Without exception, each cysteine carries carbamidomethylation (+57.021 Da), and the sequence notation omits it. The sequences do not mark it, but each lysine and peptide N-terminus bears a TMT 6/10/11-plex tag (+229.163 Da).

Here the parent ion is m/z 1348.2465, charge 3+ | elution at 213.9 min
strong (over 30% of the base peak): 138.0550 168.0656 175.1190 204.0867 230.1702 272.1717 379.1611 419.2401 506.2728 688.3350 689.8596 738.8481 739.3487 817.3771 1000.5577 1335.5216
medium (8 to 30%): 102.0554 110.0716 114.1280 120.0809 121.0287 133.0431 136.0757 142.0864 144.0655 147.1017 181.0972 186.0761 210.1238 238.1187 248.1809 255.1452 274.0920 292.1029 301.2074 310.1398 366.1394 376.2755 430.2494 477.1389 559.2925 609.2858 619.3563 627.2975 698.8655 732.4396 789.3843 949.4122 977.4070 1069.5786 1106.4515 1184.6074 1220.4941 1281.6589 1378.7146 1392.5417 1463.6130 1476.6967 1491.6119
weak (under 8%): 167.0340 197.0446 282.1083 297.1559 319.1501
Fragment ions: 175.1190 y1, 272.1717 y2, 419.2401 y3, 210.1238 y3^2, 506.2728 y4, 619.3563 y5, 732.4396 y6, 1000.5577 y9, 1476.6967 y13, 738.8481 y13^2, 301.2074 b1, 430.2494 b2, 559.2925 b3, 688.3350 b4, 817.3771 b5, 977.4070 b6, 1106.4515 b7, 1220.4941 b8, 1335.5216 b9, 1392.5417 b10, 1491.6119 b11, 255.1452 y2-NH3, 1069.5786 y10-H3PO4, 1184.6074 y11-H3PO4, 1281.6589 y12-H3PO4, 1378.7146 y13-H3PO4, 689.8596 y13-H3PO4^2, 789.3843 a5, 949.4122 a6, 1463.6130 a11, 310.1398 PPD internal, 477.1389 PPDS[Phospho] internal, 102.0554 immonium E, 120.0809 immonium F, 133.0431 immonium C(cam), 136.0757 immonium Y, 230.1702 whole tag, 739.3487 y13^2 M+1
Top candidate: AEEEECENDGVGGSLLCSYGT[Phospho]PPDS[Phospho]PGNLLSFPR (about even); or AEEEECENDGVGGS[Phospho]LLCSYGTPPDS[Phospho]PGNLLSFPR (less likely); or AEEEECENDGVGGSLLCS[Phospho]YGTPPDS[Phospho]PGNLLSFPR (less likely); or AEEEECENDGVGGSLLCSY[Phospho]GTPPDS[Phospho]PGNLLSFPR (less likely)
The peaks do not settle the modification site.
Measured neutral mass: 4041.718 Da

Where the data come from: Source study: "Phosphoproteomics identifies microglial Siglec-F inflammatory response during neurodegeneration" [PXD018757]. Species sampled: Mus musculus. Sample conditions: method: TMT labelled, phosphopeptide enrichment, LC-MS/MS. Proteolysis: trypsin. Fragmented using HCD.